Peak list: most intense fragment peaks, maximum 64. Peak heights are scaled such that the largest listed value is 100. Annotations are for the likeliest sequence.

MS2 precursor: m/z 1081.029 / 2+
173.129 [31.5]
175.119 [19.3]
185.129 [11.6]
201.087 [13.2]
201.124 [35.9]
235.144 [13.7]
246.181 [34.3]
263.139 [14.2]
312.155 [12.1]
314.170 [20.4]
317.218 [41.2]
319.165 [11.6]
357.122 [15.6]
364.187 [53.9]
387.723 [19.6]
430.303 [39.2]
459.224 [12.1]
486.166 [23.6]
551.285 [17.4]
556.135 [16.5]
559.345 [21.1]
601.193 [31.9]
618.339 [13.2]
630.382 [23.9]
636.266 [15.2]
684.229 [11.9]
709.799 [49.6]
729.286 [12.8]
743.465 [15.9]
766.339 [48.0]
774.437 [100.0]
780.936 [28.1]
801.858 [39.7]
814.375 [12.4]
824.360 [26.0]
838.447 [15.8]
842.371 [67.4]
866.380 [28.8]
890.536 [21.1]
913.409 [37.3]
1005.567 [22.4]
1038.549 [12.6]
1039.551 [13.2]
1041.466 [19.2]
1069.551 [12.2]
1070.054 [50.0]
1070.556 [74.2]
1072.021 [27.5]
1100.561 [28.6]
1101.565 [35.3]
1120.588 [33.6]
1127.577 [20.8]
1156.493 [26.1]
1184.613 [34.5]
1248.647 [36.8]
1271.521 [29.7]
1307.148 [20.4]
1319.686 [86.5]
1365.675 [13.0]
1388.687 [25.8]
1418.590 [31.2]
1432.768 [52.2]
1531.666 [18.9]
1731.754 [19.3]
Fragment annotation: int LA 185.13; int AE 201.09; y2 246.18; int LAE 314.17; y3 317.22; b2 357.12; y4 430.30; b3 486.17; y5 559.35; b4 601.19; y6 630.38; b10^2 636.27; b11^2 709.80; b5 729.29; y7 743.47; b12^2 766.34; y14^2 780.94; b13^2 801.86; a6 814.38; b6-18 824.36; y15^2 838.45; b6 842.37; b14^2 866.38; y8 890.54; b7 913.41; y9 1005.57; b8 1041.47; precursor-18^2 1072.02; y10 1120.59; b9 1156.49; y11 1248.65; b10 1271.52; y12 1319.69; b11 1418.59; y13 1432.77; b12 1531.67; b14 1731.75
Assignment: C[Nethylmaleimide]QEDKLAQDDFLAELAVK [firm, 99%]
Modifications: N-ethylmaleimide on C1 | Molecular formula: C94H149N23O33S | Calculated monoisotopic mass: 2160.0409 Da | Share of listed intensity explained: 60% | Backbone bonds with an ion: 15 of 17 | Measured neutral mass: 2160.043 Da | Order taken from the database: C1-Q2, V17-K18

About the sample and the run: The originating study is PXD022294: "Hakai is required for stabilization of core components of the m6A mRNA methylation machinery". The origin of the sample is Drosophila melanogaster. Experimental condition: strain: S2R+; material: cells; genotype: control knockdown (lacZ dsRNA). Protease used: trypsin. Spectra were acquired by HCD fragmentation; the instrument was Q Exactive Plus.